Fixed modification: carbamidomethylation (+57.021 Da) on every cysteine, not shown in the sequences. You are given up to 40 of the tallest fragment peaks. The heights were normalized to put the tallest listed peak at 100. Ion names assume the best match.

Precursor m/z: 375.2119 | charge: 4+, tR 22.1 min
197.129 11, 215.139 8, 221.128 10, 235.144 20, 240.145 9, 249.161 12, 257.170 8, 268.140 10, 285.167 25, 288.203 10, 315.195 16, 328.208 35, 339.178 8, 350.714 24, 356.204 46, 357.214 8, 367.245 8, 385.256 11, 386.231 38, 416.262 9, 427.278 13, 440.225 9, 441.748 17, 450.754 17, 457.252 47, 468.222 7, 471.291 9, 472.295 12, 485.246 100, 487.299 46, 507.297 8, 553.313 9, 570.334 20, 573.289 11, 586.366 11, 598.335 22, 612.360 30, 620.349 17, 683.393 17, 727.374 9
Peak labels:
257.170	a2
268.140	b2-17
285.167	b2
315.195	y5^2
328.208	a3
339.178	b3-17
350.714	y6^2
356.204	b3
386.231	y7^2
427.278	y3-17
441.748	y8-18^2
450.754	y8^2
457.252	a4
468.222	b4-17
485.246	b4
507.297	y9^2
570.334	a5
598.335	b5
612.360	y5-17
683.393	y6-17
727.374	b6
Match: RQAELEAAGQLRR, 99%
PTMs: none
Calculated mass: 1496.8172 Da
Mass error: +0.9 ppm
Cleavages seen: 7 of 12
Neutral mass: 1496.818 Da

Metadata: Sample species: Leishmania mexicana MHOM/GT/2001/U1103. Proteins were digested with trypsin. Data were collected with HCD fragmentation on Q Exactive.